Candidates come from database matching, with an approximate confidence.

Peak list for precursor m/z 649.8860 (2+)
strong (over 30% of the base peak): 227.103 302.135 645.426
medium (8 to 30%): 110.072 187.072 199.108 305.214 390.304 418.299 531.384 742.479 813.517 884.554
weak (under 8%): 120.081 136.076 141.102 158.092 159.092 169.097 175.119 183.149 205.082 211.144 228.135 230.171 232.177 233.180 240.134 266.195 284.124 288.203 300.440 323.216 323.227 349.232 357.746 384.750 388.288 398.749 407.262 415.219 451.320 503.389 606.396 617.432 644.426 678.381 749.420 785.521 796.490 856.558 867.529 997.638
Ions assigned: b3 = 645.426, y3 = 302.135, internal PE = 227.103, b1 = 418.299, internal PE-28 = 199.108, b6 = 884.554, b5 = 813.517, b2 = 531.384, y2-18 = 187.072, b4 = 742.479, a1 = 390.304, intact tag = 305.214, y2 = 205.082, internal PAA = 240.134, a5 = 785.521, internal PA = 169.097, a3 = 617.432, a6 = 856.558, internal PA-28 = 141.102, b7 = 997.638, y4 = 415.219, y3-18 = 284.124, b6-17 = 867.529, internal LN = 228.135, a2 = 503.389, internal IP-28 = 183.149, b5-17 = 796.490, internal IP = 211.144
Hits: {"[TMTpro]-ILNPAAIPEG": "confident, 99%"}
Mass error: +0.6 ppm; Share of listed intensity explained: 86%; Organism: Homo sapiens; Specificity: one end was not made by the enzyme; Stretches of unproven order: E9-G10

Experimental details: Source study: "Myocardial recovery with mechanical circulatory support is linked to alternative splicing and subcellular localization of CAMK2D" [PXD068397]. The biological material was derived from Homo sapiens. Proteolysis was carried out with trypsin. Note that the instrument was Q Exactive HF-X. The peak lists were processed by MaxQuant, which moves fragments of known charge to their 1+ m/z.